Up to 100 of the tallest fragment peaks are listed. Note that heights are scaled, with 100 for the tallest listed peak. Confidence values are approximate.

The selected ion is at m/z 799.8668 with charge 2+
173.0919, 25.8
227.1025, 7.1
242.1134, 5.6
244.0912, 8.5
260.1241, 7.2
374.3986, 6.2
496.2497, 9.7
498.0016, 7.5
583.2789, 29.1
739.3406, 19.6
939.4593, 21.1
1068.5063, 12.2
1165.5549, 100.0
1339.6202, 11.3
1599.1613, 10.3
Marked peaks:
ion	m/z
b2	173.0919
int. PE	227.1025
b3-H2O	242.1134
b3	260.1241
y4	496.2497
y10(2+)	583.2789
y6	739.3406
y8	939.4593
y9	1068.5063
y10	1165.5549
y12	1339.6202
Likeliest peptide: TASSSPESINEGTYR [secure]
Mods: none
Mass error: -1.8 ppm
Order not shown by the fragments: T1-A2, S8-I9, N10-E11, G12-R15

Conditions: The peptides result from digestion with trypsin. What were the spectra measured on? Q Exactive.